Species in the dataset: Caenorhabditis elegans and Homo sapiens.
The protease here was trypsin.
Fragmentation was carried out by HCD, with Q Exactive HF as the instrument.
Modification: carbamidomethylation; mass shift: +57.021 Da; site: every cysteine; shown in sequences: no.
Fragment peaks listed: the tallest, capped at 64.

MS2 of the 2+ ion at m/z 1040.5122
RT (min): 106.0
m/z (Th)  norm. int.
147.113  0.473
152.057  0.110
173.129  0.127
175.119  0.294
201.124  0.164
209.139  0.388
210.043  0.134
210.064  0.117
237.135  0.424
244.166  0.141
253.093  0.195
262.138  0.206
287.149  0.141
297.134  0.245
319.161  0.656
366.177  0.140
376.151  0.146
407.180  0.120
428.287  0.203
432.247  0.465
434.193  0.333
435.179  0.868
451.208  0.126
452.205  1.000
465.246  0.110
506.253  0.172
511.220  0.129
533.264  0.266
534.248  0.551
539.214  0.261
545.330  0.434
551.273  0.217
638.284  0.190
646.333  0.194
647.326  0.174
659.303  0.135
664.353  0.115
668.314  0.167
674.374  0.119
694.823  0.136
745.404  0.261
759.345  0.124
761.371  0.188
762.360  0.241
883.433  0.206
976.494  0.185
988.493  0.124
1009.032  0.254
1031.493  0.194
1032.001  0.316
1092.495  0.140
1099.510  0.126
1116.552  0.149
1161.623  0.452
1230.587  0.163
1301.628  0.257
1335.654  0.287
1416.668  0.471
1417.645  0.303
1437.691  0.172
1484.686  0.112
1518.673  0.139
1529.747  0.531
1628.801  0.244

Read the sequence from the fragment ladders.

The precursor sits at m/z 1040.5122 with charge 2+, so the neutral mass is 2079.010 Da.

y series, read from the C-terminus, beginning at water plus a proton (19.018):
y1 147.113: +128.095 = K
y2 262.138: +115.025 = D
y3 319.161: +57.023 = G
y4 432.247: +113.086 = L/I
y5 545.330: +113.083 = L/I
y6 674.374: +129.044 = E
y7 745.404: +71.030 = A
y9 988.493: +243.089 = a gap, perhaps D + Q, or E + N, or G + W
y10 1116.552: +128.059 = Q
y11 1230.587: +114.035 = N
y12 1301.628: +71.041 = A
y13 1416.668: +115.040 = D
y14 1529.747: +113.079 = L/I
y15 1628.801: +99.054 = V
Last y ion to MH+: 451.22 = residues not identified by this step

b series, read from the N-terminus, starting from a proton (1.007):
b(n) 452.205: +451.198 = residues not identified by this step
b(n) 551.273: +99.068 = V
b(n) 664.353: +113.080 = L/I

The steps fix <451.198>VLDANQ<243.089>AELLGDK, where a mass stands for residues that they leave open. Leu and Ile weigh the same, so both are written L.

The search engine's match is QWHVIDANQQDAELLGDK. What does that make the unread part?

451.198: QWH, 451.197 by calculation
243.089: QD, 243.086 by calculation
Total: 2079.002 Da calculated, 2079.010 Da from the precursor.

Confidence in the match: confident, 99%
Annotated peaks:
y1: 147.113
y2: 262.138
y3: 319.161
y4: 432.247
y5: 545.330
y6: 674.374
y7: 745.404
y9: 988.493
y10: 1116.552
y11: 1230.587
y12: 1301.628
y13: 1416.668
y14: 1529.747
y15: 1628.801
y16^2+: 883.433
y17^2+: 976.494
b3: 452.205
b4: 551.273
b5: 664.353
b11^2+: 668.314
y10-17: 1099.510
b2-18: 297.134
b3-18: 434.193
b3-17: 435.179
b4-18: 533.264
b4-17: 534.248
b5-18: 646.333
b5-17: 647.326
b6-18: 761.371
b6-17: 762.360
b11-18^2+: 659.303
b12-18^2+: 694.823
b13-17: 1518.673
b13-18^2+: 759.345
a2: 287.149
precursor-18^2+: 1031.493
precursor-17^2+: 1032.001
internal HV-28: 209.139
internal HV: 237.135
internal HVID: 465.246